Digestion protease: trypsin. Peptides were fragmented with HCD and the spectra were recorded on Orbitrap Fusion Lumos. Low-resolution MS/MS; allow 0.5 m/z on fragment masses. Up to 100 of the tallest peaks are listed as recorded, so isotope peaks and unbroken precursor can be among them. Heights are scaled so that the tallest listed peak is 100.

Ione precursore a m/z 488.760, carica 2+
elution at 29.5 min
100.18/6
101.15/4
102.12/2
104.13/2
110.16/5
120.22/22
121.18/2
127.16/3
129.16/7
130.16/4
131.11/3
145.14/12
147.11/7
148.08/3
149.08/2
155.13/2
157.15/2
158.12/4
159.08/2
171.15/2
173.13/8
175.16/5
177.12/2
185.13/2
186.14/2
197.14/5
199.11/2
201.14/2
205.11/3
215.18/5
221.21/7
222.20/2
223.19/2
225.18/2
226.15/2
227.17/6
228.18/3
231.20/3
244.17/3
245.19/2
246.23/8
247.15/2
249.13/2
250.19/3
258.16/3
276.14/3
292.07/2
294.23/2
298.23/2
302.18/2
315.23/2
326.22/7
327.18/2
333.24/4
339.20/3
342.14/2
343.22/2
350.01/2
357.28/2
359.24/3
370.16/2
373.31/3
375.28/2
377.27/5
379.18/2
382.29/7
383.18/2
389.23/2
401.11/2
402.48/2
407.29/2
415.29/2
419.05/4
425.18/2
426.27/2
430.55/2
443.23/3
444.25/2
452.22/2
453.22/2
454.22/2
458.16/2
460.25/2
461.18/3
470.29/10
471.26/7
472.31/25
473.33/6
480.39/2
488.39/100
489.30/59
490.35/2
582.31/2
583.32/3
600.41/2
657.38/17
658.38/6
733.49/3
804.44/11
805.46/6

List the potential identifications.
ATFGQPEVK
Estimated confidence: near certain
Other possibilities: nothing close

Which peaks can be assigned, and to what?
120.22  imm F
129.16  y(1)-H2O
145.14  a(2)
147.11  y(1)
155.13  b(2)-H2O
173.13  b(2)
246.23  y(2)
302.18  b(3)-H2O
357.28  y(3)-H2O
359.24  b(4)-H2O
375.28  y(3)
377.27  b(4)
472.31  y(4)
473.33  y(4) iso1
582.31  y(5)-H2O
583.32  y(5)-NH3
600.41  y(5)
657.38  y(6)
658.38  y(6) iso1
804.44  y(7)
805.46  y(7) iso1

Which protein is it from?
Probable enoyl-CoA hydratase, mitochondrial (Tb03.48K5.550, Q582Q0), residues 135 to 143.

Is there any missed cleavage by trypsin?
No, none.

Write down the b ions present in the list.
b2 and b4.

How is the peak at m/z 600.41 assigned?
The peak at m/z 600.41 comes from y(5), that is, the last 5 residues (QPEVK), charge 1+.